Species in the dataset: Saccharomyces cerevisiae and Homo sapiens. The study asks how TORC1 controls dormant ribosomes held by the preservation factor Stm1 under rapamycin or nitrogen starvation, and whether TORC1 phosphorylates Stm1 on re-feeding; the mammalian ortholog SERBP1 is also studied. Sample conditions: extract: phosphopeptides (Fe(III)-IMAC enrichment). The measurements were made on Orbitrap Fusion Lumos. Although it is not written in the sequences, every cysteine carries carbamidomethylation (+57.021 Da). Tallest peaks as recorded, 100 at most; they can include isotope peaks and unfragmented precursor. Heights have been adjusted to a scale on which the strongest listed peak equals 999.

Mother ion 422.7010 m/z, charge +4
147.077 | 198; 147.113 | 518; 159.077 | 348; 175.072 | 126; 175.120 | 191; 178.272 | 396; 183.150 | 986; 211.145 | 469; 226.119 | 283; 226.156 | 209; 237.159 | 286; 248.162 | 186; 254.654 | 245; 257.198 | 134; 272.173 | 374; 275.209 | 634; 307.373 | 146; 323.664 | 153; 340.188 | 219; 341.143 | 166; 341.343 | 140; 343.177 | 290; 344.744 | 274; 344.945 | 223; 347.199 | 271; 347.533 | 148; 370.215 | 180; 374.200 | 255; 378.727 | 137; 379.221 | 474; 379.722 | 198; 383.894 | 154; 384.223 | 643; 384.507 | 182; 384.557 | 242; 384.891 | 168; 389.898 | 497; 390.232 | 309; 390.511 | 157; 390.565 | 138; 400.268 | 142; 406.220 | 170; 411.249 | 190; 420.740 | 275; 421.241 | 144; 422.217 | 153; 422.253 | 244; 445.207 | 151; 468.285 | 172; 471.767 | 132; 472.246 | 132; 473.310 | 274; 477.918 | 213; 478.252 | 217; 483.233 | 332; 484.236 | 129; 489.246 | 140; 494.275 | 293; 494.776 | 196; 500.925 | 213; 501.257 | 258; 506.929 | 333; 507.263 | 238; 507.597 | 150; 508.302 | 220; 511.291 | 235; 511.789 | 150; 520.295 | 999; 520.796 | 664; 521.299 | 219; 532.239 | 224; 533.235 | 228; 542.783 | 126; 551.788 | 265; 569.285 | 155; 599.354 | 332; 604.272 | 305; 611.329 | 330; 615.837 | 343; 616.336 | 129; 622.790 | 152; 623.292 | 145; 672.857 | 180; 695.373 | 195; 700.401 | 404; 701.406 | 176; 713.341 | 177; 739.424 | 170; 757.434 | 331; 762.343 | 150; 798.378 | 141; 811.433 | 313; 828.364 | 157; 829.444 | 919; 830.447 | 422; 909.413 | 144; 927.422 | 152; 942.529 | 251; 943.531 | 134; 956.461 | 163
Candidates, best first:
1. ASSNKDFT[Phospho]PNRDKK (confidence 0.99)
Elemental formula: C67H111N22O27P; Precursor mass error: +1.3 ppm; Explained intensity: 19%; Cleavages seen: 4 of 13; Neutral mass: 1686.775 Da; Order taken from the database: A1-S2, S3-T8, P9-D12
What each peak is: y2 275.209, y1 147.113, y6 2+ 379.221, b2 159.077, y10-H3PO4 2+ 615.837, y6 757.434, y8-H3PO4 2+ 494.275, y7-H3PO4 2+ 420.740, y9-H3PO4 2+ 551.788, y6 2+ iso1 379.722, y8-H3PO4 2+ iso1 494.776, y6-H2O 2+ 370.215, y11-H3PO4 2+ 672.857, y6-H2O 739.424, b13-H2O 2+ 762.343, y7-H3PO4 2+ iso1 421.241, y2-H2O 257.198, y10-H3PO4 2+ iso1 616.336